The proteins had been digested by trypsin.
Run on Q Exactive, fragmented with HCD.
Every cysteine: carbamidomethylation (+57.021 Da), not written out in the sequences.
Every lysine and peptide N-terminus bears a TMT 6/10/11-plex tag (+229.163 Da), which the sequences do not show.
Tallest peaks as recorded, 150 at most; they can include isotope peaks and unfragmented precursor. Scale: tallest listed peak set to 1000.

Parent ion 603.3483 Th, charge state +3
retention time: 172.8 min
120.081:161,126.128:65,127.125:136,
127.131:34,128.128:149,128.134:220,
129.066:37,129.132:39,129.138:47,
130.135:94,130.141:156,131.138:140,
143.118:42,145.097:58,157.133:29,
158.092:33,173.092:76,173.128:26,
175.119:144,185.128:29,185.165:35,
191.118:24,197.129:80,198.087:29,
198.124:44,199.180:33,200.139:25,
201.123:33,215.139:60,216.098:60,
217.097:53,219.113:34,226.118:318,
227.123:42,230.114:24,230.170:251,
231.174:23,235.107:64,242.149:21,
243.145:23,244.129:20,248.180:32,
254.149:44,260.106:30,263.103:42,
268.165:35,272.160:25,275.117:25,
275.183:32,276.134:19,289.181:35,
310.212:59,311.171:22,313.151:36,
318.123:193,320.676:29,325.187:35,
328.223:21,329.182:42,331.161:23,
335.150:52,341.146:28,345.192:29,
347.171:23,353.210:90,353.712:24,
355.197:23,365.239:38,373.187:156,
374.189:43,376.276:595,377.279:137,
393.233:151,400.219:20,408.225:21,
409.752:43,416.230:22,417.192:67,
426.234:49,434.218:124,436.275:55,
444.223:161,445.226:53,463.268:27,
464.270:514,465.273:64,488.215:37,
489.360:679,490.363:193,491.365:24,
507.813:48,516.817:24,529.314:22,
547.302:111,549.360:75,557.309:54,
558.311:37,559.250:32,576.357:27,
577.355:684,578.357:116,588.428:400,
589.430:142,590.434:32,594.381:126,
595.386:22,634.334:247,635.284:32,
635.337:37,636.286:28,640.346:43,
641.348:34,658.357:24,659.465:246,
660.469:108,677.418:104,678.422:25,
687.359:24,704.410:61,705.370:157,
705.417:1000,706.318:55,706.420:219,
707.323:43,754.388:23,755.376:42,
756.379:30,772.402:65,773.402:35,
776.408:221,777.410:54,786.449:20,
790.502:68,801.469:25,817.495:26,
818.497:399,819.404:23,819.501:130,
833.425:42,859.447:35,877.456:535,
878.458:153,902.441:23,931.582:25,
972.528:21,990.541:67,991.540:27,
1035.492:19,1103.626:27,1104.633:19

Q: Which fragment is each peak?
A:
mz,ion
175.119,y1
335.150,y2
434.218,y3
547.302,y4
634.334,y5
705.370,y6
776.408,y7
877.456,y8
990.541,y9
1103.626,y10
393.233,b1
464.270,b2
577.355,b3
705.417,b4
818.497,b5
931.582,b6
158.092,y1-NH3
318.123,y2-NH3
417.192,y3-NH3
687.359,y6-H2O
859.447,y8-H2O
972.528,y9-H2O
801.469,b5-NH3
365.239,a1
436.275,a2
549.360,a3
677.418,a4
790.502,a5
145.097,int TA-CO
157.133,int AI-CO
173.092,int TA
173.128,int SL-CO
185.128,int AI
197.129,int IT-H2O
201.123,int SL
215.139,int IT
226.118,int TAA-H2O
230.114,int AAS
242.149,int IQ
244.129,int TAA
254.149,int ASL-H2O
260.106,int VC
272.160,int ASL
310.212,int LIT-H2O
328.223,int LIT
331.161,int TAAS
230.170,tag ion
126.128,tag reporter
127.125,tag reporter
127.131,tag reporter
128.128,tag reporter
128.134,tag reporter
129.132,tag reporter
129.138,tag reporter
130.135,tag reporter
130.141,tag reporter
131.138,tag reporter
227.123,int TAA-H2O 13C
231.174,tag ion 13C
465.273,b2 13C
578.357,b3 13C
635.337,y5 13C
678.422,a4 13C
706.420,b4 13C
777.410,y7 13C
819.501,b5 13C
878.458,y8 13C
991.540,y9 13C
1104.633,y10 13C

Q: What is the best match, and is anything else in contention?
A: YAIQLITAASLVCR
P(correct): 0.99

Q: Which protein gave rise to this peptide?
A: RuvB-like 2 (RUVBL2, Q9Y230), residues 401 to 414.

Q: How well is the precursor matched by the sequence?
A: Since the calculated m/z is 603.3482, the error works out to +0.1 ppm.